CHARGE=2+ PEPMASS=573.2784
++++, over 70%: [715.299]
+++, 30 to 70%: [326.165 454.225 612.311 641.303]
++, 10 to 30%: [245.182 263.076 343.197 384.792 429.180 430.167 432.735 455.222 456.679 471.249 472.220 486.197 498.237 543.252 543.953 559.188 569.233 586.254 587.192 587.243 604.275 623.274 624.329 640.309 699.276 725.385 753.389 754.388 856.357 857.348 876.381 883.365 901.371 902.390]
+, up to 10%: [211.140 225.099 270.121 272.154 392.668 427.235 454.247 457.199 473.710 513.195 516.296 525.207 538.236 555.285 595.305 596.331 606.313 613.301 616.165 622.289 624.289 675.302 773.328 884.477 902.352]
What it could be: {"TC[Carbamidomethyl]PIDQWIL": "98%"}
Modified residues: carbamidomethylation on C2
Molecular formula: C52H80N12O15S
Calculated mass: 1144.5587 Da
Precursor error: -14.3 ppm
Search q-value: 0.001
Measured neutral mass: 1144.542 Da
Interpreted peaks: {"245.182": "y2", "884.477": "y7", "472.220": "b4", "587.243": "b5", "715.299": "b6", "901.371": "b7", "569.233": "b5-H2O", "883.365": "b7-H2O", "326.165": "PID internal", "430.167": "DQW internal", "454.225": "PIDQ internal", "486.197": "C[Carbamidomethyl]PID internal", "543.252": "IDQW internal", "753.389": "PIDQWI internal"}

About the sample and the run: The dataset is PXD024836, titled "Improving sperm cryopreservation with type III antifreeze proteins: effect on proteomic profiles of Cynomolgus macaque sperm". Conditions of this sample: organism: Macaca fascicularis; material: sperm. The digest was prepared with trypsin. The measurements were made on timsTOF Pro.